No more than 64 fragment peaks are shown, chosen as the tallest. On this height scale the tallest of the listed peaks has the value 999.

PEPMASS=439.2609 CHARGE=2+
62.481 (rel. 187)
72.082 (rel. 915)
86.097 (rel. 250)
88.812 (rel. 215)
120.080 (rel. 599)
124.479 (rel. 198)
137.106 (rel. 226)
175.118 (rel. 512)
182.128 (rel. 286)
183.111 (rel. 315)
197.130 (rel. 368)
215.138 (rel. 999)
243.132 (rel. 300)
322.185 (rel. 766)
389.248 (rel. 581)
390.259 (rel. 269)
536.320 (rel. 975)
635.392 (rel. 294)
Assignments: 72.082 = imm(V), 86.097 = imm(L/I), 120.080 = imm(F), 175.118 = y1, 215.138 = a2, 243.132 = b2, 389.248 = y3, 536.320 = y4, 635.392 = y5
Match: ELVFTLR, 0.98
Modifications: none
Calculated mass: 876.5069 Da
Bonds covered: 4 of 6
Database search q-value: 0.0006
Protein: 3-dehydroquinate dehydratase (aroD, Q04JX0)
Species: Streptococcus pneumoniae
Observed mass: 876.507 Da

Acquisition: The study covers Streptococcus pneumoniae TIGR4 and Streptococcus pneumoniae D39. Enzyme used for proteolysis: trypsin. Fragmentation by HCD; spectra measured on Q Exactive HF.